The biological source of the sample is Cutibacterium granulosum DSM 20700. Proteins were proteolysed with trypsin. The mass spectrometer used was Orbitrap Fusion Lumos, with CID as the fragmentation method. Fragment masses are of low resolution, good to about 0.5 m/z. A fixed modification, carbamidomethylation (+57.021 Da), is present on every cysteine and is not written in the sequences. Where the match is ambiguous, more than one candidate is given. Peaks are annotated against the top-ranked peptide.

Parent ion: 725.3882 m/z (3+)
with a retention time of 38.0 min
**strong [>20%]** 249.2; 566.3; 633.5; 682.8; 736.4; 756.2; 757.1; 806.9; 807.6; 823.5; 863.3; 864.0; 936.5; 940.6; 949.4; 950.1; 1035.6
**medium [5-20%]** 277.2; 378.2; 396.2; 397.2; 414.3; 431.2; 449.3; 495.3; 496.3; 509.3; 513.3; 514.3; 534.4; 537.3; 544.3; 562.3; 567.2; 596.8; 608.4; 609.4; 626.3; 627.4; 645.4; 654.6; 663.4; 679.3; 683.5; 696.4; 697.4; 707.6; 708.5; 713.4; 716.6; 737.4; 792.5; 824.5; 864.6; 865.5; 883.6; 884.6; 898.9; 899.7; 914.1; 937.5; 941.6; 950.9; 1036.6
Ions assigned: y5+ (537.3), y11++ (596.8), y12++ (654.6), y13++ (682.8), y15++ (806.9), y16++ (863.3), y17++ (898.9), y18++ (949.4), y18+++ (633.5), b2+ (277.2), b3+ (378.2), b4+ (449.3), b5+ (562.3), b6+ (663.4), b4-H2O+ (431.2), b5-H2O+ (544.3), b7-H2O+ (792.5), a2+ (249.2), a5+ (534.4)
Proposed peptide: YITALTFGN(+0.98)VHGAYKPGHVK, 90%
PTMs: deamidation on N9; Precursor error: +4.9 ppm; Explained intensity: 37%; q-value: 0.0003; Measured neutral mass: 2173.143 Da; Residues whose order the peaks leave open: Y1-I2, V10-K15, P16-K20